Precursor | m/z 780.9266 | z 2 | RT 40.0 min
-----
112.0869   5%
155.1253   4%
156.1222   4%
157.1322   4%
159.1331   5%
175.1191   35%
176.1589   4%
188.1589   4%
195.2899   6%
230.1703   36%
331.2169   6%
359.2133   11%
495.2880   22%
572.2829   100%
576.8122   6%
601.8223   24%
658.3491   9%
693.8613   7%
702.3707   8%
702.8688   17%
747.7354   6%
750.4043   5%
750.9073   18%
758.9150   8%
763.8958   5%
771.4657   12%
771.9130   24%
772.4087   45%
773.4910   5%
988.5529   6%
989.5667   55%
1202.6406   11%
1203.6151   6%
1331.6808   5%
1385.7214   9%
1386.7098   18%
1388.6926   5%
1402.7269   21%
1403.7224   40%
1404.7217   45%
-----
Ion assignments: {"y1 +R": 175.1191, "y4 +YYA": 572.2829, "y8": 1202.6406, "y8++": 601.8223, "b1 +(tmt)-E": 359.2133, "b3 +GK(tmt)": 773.4910, "b5 +TD": 989.5667, "b5++": 495.2880, "b6++ +Y": 576.8122, "b7++ +Y": 658.3491, "b8++ +A": 693.8613, "a1": 331.2169, "precursor-H2O++": 771.9130, "precursor-NH3++": 772.4087, "R-NH3 immonium": 112.0869, "whole tag": 230.1703}
Sequences that fit:
1. (tmt)-EGK(tmt)TDYYAR	98%
Mods: a TMT 6/10/11-plex tag on the N-terminus and a TMT 6/10/11-plex tag on K3; Theoretical neutral mass: 1559.8350 Da; Error: +2.4 ppm; Matched intensity: 60%; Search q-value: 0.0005; Protein match: Large ribosomal subunit protein uL18 (Rpl5, P47962); Location: 25-33; Organism: Mus musculus

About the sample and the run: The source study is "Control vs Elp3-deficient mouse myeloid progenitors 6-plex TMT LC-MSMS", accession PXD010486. The biological source of the sample is Mus musculus. Proteolysis: trypsin. What were the spectra measured on? Q Exactive.